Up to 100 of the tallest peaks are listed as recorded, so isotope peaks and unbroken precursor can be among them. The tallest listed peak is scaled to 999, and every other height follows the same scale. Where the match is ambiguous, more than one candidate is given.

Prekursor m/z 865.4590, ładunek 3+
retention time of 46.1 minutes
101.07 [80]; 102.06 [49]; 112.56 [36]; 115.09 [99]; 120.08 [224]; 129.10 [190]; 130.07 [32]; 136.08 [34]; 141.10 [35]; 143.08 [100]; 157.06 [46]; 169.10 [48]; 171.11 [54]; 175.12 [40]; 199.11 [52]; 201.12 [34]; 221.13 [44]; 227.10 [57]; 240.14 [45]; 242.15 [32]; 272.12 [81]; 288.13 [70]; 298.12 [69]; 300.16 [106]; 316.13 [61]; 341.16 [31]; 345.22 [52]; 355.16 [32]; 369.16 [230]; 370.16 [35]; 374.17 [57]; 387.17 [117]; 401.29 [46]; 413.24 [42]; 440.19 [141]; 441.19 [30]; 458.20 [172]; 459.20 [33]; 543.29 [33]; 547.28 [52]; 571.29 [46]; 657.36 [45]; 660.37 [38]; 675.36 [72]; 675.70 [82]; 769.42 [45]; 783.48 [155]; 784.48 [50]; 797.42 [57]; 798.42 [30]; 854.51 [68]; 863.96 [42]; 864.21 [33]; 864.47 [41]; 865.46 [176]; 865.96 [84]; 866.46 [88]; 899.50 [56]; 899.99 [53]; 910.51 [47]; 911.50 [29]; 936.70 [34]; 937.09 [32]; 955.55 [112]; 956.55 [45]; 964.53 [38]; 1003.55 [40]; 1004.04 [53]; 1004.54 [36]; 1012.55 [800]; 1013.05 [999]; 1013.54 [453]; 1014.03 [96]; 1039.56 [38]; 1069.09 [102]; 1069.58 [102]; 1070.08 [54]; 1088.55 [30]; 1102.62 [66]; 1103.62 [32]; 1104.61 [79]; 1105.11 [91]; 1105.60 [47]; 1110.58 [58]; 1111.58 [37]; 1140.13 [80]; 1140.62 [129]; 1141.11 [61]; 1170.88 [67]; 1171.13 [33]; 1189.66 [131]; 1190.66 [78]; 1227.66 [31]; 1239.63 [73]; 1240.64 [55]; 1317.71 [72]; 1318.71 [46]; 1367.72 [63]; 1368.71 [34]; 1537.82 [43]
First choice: EWAAIPEFLGLKEAELHISDAVR, probability 0.99
PTMs: none
Chemical formula: C119H184N30O35
Intensity explained: 66%
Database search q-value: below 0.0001
Organism: Akkermansia muciniphila
Order not fixed by the main ion series: E1-W2, P6-E7, F8-L9, G10-L11, S19-D20, A21-V22
Fragment ions: 102.06: a1, 115.09: int AA-CO, 120.08: imm(F), 143.08: int AA, 171.11: int LG, 175.12: y1, 199.11: int PE-CO, 201.12: int IS, 227.10: int PE, 288.13: a2, 298.12: b2-H2O, 316.13: b2, 345.22: y3, 369.16: b3-H2O, 370.16: b3-H2O 13C, 374.17: int PEF, 387.17: b3, 440.19: b4-H2O, 441.19: b4-H2O 13C, 458.20: b4, 543.29: a5, 547.28: y5, 571.29: b5, 657.36: int PEFLGL, 660.37: y6, 675.36: y12-H2O++, 769.42: y14++, 797.42: y7, 798.42: y7 13C, 865.46: precursor+++, 899.50: y16++, 910.51: y8, 1003.55: y18-H2O++, 1012.55: y18++, 1013.05: y18++ 13C, 1013.54: y18++ 13C2, 1039.56: y9, 1069.09: y19++, 1104.61: y20++, 1105.11: y20++ 13C, 1105.60: y20++ 13C2, 1110.58: y10, 1111.58: y10 13C, 1140.13: y21++, 1140.62: y21++ 13C, 1141.11: y21++ 13C2, 1227.66: b11, 1239.63: y11, 1240.64: y11 13C, 1367.72: y12, 1537.82: y14

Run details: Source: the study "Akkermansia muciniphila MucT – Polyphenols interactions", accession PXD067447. Sample species: Akkermansia muciniphila ATCC BAA-835. The study examines how the gut bacterium Akkermansia muciniphila MucT adapts at the proteome level to dietary proanthocyanidins, with attention to iron acquisition and xenosiderophore uptake. Cultures were grown in basal medium with cranberry PACs, grape skin PACs, urolithin A or a vehicle control, in triplicate, and harvested after 12 and 21 hours. The sample: strain: MucT (ATCC BAA-835); material: cells; medium: basal medium; treatment: vehicle control; time: 12 h. Protein cleavage by trypsin. Acquisition: HCD on Orbitrap Exploris 480.